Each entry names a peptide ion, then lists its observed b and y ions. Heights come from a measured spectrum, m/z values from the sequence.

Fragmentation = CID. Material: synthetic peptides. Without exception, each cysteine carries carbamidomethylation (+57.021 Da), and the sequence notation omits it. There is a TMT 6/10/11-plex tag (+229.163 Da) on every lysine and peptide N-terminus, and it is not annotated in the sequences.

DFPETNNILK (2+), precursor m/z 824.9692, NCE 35
moz: 345.197 | height: 5498 | ion: b_1
moz: 376.276 | height: 4099 | ion: y_1
moz: 489.360 | height: 3899 | ion: y_2
moz: 492.266 | height: 4099 | ion: b_2
moz: 579.340 | height: 200 | ion: y_8^2+
moz: 589.318 | height: 400 | ion: b_3
moz: 602.444 | height: 1100 | ion: y_3
moz: 652.874 | height: 500 | ion: y_9^2+
moz: 716.487 | height: 1400 | ion: y_4
moz: 718.361 | height: 2500 | ion: b_4
moz: 830.530 | height: 300 | ion: y_5
moz: 931.577 | height: 2700 | ion: y_6
moz: 933.452 | height: 900 | ion: b_6
moz: 1047.495 | height: 1700 | ion: b_7
moz: 1060.620 | height: 600 | ion: y_7
moz: 1157.673 | height: 10000 | ion: y_8
moz: 1160.578 | height: 2800 | ion: b_8
moz: 1273.663 | height: 3000 | ion: b_9
moz: 1304.741 | height: 3999 | ion: y_9

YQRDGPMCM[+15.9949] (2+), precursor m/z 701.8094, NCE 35
moz: 326.084 | height: 1100 | ion: y_2
moz: 393.234 | height: 800 | ion: b_1
moz: 396.714 | height: 1700 | ion: b_4^2+
moz: 425.224 | height: 300 | ion: b_5^2+
moz: 457.124 | height: 300 | ion: y_3
moz: 473.751 | height: 300 | ion: b_6^2+
moz: 505.696 | height: 100 | ion: y_8^2+
moz: 521.292 | height: 700 | ion: b_2
moz: 539.271 | height: 1200 | ion: b_7^2+
moz: 554.177 | height: 800 | ion: y_4
moz: 611.199 | height: 7598 | ion: y_5
moz: 619.286 | height: 5601 | ion: b_8^2+
moz: 677.393 | height: 1000 | ion: b_3
moz: 726.226 | height: 200 | ion: y_6
moz: 792.420 | height: 10000 | ion: b_4
moz: 849.442 | height: 700 | ion: b_5
moz: 882.327 | height: 300 | ion: y_7
moz: 946.494 | height: 400 | ion: b_6
moz: 1010.385 | height: 500 | ion: y_8
moz: 1077.535 | height: 600 | ion: b_7
moz: 1237.566 | height: 200 | ion: b_8

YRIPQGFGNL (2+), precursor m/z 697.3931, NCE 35
moz: 393.234 | height: 300 | ion: b_1
moz: 444.269 | height: 600 | ion: b_5^2+
moz: 450.235 | height: 100 | ion: y_4
moz: 472.779 | height: 500 | ion: b_6^2+
moz: 501.280 | height: 200 | ion: y_9^2+
moz: 507.256 | height: 1200 | ion: y_5
moz: 546.314 | height: 1500 | ion: b_7^2+
moz: 549.335 | height: 1801 | ion: b_2
moz: 574.824 | height: 2600 | ion: b_8^2+
moz: 631.846 | height: 10000 | ion: b_9^2+
moz: 635.315 | height: 500 | ion: y_6
moz: 662.419 | height: 1600 | ion: b_3
moz: 732.367 | height: 1899 | ion: y_7
moz: 759.471 | height: 200 | ion: b_4
moz: 845.452 | height: 500 | ion: y_8
moz: 887.530 | height: 800 | ion: b_5
moz: 944.552 | height: 500 | ion: b_6
moz: 1001.553 | height: 600 | ion: y_9
moz: 1091.620 | height: 500 | ion: b_7
moz: 1148.641 | height: 400 | ion: b_8

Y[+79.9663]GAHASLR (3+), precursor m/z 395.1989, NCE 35
moz: 175.119 | height: 500 | ion: y_1
moz: 288.203 | height: 200 | ion: y_2
moz: 292.169 | height: 1700 | ion: y_5^2+
moz: 327.688 | height: 200 | ion: y_6^2+
moz: 356.198 | height: 10000 | ion: y_7^2+
moz: 369.662 | height: 4500 | ion: b_4^2+
moz: 375.235 | height: 2300 | ion: y_3
moz: 405.181 | height: 400 | ion: b_5^2+
moz: 446.272 | height: 4800 | ion: y_4
moz: 448.697 | height: 400 | ion: b_6^2+
moz: 473.200 | height: 100 | ion: b_1
moz: 505.239 | height: 300 | ion: b_7^2+
moz: 530.221 | height: 200 | ion: b_2
moz: 583.331 | height: 100 | ion: y_5
moz: 601.258 | height: 1700 | ion: b_3

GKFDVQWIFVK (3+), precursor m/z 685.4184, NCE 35
moz: 322.728 | height: 100 | ion: b_2^2+
moz: 376.276 | height: 2600 | ion: y_1
moz: 396.263 | height: 100 | ion: b_3^2+
moz: 453.776 | height: 10000 | ion: b_4^2+
moz: 475.344 | height: 2000 | ion: y_2
moz: 503.310 | height: 1200 | ion: b_5^2+
moz: 567.340 | height: 5801 | ion: b_6^2+
moz: 622.413 | height: 6802 | ion: y_3
moz: 632.369 | height: 300 | ion: y_8^2+
moz: 644.450 | height: 400 | ion: b_2
moz: 660.379 | height: 5698 | ion: b_7^2+
moz: 716.921 | height: 4099 | ion: b_8^2+
moz: 735.497 | height: 2600 | ion: y_4
moz: 790.456 | height: 2500 | ion: b_9^2+
moz: 791.518 | height: 300 | ion: b_3
moz: 839.990 | height: 600 | ion: b_10^2+
moz: 884.532 | height: 100 | ion: y_10^2+
moz: 906.545 | height: 500 | ion: b_4
moz: 921.576 | height: 1600 | ion: y_5
moz: 1005.613 | height: 400 | ion: b_5
moz: 1049.635 | height: 200 | ion: y_6
moz: 1133.672 | height: 500 | ion: b_6
moz: 1148.703 | height: 1700 | ion: y_7
moz: 1432.835 | height: 100 | ion: b_8

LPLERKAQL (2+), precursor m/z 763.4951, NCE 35
moz: 331.198 | height: 200 | ion: y_3
moz: 343.254 | height: 3999 | ion: b_1
moz: 422.782 | height: 700 | ion: y_5^2+
moz: 440.307 | height: 100 | ion: b_2
moz: 487.303 | height: 200 | ion: y_6^2+
moz: 553.391 | height: 300 | ion: b_3
moz: 592.372 | height: 5698 | ion: y_8^2+
moz: 598.400 | height: 900 | ion: b_6^2+
moz: 633.919 | height: 2300 | ion: b_7^2+
moz: 682.434 | height: 2600 | ion: b_4
moz: 688.456 | height: 1100 | ion: y_4
moz: 697.948 | height: 10000 | ion: b_8^2+
moz: 838.535 | height: 600 | ion: b_5
moz: 844.557 | height: 2800 | ion: y_5
moz: 973.599 | height: 300 | ion: y_6
moz: 1086.683 | height: 200 | ion: y_7
moz: 1183.736 | height: 9600 | ion: y_8
moz: 1195.793 | height: 200 | ion: b_6
moz: 1266.830 | height: 200 | ion: b_7

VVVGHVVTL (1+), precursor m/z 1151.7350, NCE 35
moz: 329.239 | height: 200 | ion: b_1
moz: 428.307 | height: 1200 | ion: b_2
moz: 527.375 | height: 1899 | ion: b_3
moz: 568.345 | height: 200 | ion: y_5
moz: 584.397 | height: 1801 | ion: b_4
moz: 625.367 | height: 200 | ion: y_6
moz: 721.456 | height: 6401 | ion: b_5
moz: 724.435 | height: 500 | ion: y_7
moz: 820.524 | height: 10000 | ion: b_6
moz: 823.504 | height: 800 | ion: y_8
moz: 919.593 | height: 9399 | ion: b_7
moz: 1020.640 | height: 3000 | ion: b_8

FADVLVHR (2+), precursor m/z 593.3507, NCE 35
moz: 175.119 | height: 700 | ion: y_1
moz: 312.178 | height: 300 | ion: y_2
moz: 377.239 | height: 900 | ion: b_1
moz: 411.246 | height: 300 | ion: y_3
moz: 448.276 | height: 500 | ion: b_2
moz: 506.295 | height: 600 | ion: b_7^2+
moz: 524.330 | height: 400 | ion: y_4
moz: 563.303 | height: 10000 | ion: b_3
moz: 623.399 | height: 7300 | ion: y_5
moz: 662.371 | height: 1100 | ion: b_4
moz: 738.426 | height: 600 | ion: y_6
moz: 775.455 | height: 2600 | ion: b_5
moz: 809.463 | height: 1300 | ion: y_7
moz: 874.524 | height: 3701 | ion: b_6
moz: 1011.582 | height: 1600 | ion: b_7